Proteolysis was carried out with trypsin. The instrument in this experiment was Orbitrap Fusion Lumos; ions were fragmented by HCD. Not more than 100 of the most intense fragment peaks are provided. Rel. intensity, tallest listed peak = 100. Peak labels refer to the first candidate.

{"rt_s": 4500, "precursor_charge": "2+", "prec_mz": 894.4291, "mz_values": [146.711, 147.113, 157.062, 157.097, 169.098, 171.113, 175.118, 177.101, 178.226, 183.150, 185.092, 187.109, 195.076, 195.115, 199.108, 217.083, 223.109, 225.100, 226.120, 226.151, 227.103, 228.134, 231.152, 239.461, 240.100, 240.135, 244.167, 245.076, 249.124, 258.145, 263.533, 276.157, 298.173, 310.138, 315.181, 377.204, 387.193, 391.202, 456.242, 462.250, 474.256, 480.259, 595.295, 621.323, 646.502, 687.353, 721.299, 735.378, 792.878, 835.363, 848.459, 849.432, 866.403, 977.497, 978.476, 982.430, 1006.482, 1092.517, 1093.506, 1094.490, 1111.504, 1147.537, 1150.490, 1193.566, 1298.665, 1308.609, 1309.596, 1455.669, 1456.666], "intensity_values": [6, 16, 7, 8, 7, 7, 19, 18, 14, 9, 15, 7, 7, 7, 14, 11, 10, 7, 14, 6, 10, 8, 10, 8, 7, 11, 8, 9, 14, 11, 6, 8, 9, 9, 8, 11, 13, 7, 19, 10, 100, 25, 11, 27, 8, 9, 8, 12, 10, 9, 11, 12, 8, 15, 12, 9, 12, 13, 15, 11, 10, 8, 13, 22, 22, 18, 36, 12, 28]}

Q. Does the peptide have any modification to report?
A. Negative.

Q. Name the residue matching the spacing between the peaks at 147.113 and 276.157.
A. The gap is 129.044, which matches glutamate (E), residue mass 129.043.

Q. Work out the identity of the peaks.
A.
147.113 y1
276.157 y2
377.204 y3
474.256 y4
621.323 y5
735.378 y6
848.459 y7
977.497 y8
1092.517 y9
1193.566 y10
1308.609 y11
1455.669 y12
480.259 b4
595.295 b5
258.145 y2-H2O
456.242 y4-H2O
315.181 b3-H2O
462.250 b4-H2O
1150.490 b10-NH3
177.101 a2
171.113 int PT-CO
199.108 int PT
217.083 int DT
228.134 int LN
245.076 int DE
391.202 int KFD

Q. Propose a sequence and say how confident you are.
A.
- GFKFDTDELNFPTEK | 99%

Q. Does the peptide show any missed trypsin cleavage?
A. Yes, 1; the enzyme did not cut after K3.